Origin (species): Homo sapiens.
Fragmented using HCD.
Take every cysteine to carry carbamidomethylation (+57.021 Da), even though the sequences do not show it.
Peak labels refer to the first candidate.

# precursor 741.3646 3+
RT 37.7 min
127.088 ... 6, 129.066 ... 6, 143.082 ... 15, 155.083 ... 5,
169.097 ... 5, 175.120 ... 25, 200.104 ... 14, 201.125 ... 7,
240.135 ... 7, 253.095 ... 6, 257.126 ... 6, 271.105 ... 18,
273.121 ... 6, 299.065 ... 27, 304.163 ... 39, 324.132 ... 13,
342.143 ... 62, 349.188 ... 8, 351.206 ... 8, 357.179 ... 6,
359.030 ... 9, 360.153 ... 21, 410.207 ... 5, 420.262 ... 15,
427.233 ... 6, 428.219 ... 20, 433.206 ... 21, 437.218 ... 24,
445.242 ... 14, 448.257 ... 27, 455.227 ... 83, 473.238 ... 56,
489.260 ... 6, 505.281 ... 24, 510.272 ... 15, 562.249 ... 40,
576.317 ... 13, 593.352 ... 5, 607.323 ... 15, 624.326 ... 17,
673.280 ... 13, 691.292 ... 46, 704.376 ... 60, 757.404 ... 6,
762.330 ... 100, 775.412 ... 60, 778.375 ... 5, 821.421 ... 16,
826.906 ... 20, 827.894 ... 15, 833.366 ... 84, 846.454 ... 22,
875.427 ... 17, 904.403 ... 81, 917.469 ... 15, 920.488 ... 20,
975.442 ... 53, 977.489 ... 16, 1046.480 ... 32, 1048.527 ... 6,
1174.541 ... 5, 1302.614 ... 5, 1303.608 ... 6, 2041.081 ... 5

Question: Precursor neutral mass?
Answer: Using (m/z − 1.00728) × 3, the mass is 2221.072 Da.

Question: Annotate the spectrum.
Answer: 175.120 = y1 +R; 304.163 = y2 +E; 433.206 = y3 +E; 562.249 = y4 +E; 691.292 = y5 +E; 762.330 = y6 +A; 833.366 = y7 +A; 904.403 = y8 +A; 975.442 = y9 +A; 1046.480 = y10 +A; 1174.541 = y11 +Q; 778.375 = y16^2; 826.906 = y17^2 +P; 875.427 = y18^2 +P; 201.125 = b2 +LS; 473.238 = b6; 821.421 = b10; 920.488 = b11 +V; 673.280 = y5-H2O; 240.135 = b3-H2O; 455.227 = b6-H2O; 445.242 = a6; 127.088 = internal PG-CO; 129.066 = internal GA; 143.082 = internal AA; 155.083 = internal PG; 169.097 = internal AP; 200.104 = internal AQ; 257.126 = internal GAQ; 273.121 = internal GSGA; 349.188 = internal PPPG; 351.206 = internal PPGV; 448.257 = internal PPPGV; 505.281 = internal PPPGVG; 510.272 = internal PGVGAQ

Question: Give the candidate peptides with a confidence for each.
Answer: LSGSGAPPPGVGAQAAAAAEEEER
Est. probability: 0.99
Not ruled out: nothing close

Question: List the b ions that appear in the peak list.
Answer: b2, b6, b10 and b11.

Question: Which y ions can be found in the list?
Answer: y1, y2, y3, y4, y5, y6, y7, y8, y9, y10, y11, y16, y17 and y18.

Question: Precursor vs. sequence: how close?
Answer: The theoretical m/z is 741.3610, which gives an error of +4.9 ppm.

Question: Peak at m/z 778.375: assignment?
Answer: m/z 778.375 represents y16^2, namely the last 16 residues (PGVGAQAAAAAEEEER), charge 2+.